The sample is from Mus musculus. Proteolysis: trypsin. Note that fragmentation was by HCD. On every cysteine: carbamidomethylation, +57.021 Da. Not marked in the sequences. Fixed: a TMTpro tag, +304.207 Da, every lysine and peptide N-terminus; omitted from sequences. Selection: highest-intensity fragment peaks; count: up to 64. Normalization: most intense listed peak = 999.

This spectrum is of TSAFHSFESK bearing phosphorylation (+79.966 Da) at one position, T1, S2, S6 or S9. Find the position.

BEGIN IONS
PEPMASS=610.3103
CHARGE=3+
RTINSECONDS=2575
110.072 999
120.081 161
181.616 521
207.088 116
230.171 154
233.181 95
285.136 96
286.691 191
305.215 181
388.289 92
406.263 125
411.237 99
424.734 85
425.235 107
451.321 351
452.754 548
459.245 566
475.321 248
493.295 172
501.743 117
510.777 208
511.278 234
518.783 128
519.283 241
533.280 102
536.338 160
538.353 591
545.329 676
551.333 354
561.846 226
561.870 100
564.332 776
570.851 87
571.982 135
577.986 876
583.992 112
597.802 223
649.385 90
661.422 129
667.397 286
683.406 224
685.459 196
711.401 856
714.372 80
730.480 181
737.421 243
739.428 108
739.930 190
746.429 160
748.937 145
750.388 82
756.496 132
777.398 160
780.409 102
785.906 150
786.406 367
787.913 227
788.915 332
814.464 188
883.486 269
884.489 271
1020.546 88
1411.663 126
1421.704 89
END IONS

The site is S6: TSAFHS[+79.9663]FESK. y2 at 538.353, y3 at 667.397 and y4 at 814.464 can be matched with the modification on S6, but not with it on S9. Evidence: b2 at 493.295, b3 at 564.332 and b4 at 711.401. Fits S6. Does not fit S2. Fits S6, not T1: b2 at 493.295, b3 at 564.332 and b4 at 711.401.

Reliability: 99%
Marked peaks: 451.321 y1, 538.353 y2, 667.397 y3, 814.464 y4, 406.263 b1, 493.295 b2, 564.332 b3, 711.401 b4, 424.734 b5(2+), 649.385 y3-H2O, 883.486 y5-H3PO4, 1020.546 y6-H3PO4, 510.777 y6-H3PO4(2+), 459.245 b6-H3PO4(2+), 536.338 a3, 683.406 a4, 110.072 Imm-H, 120.081 Imm-F, 305.215 intact tag, 511.278 y6-H3PO4(2+) M+1, 884.489 y5-H3PO4 M+1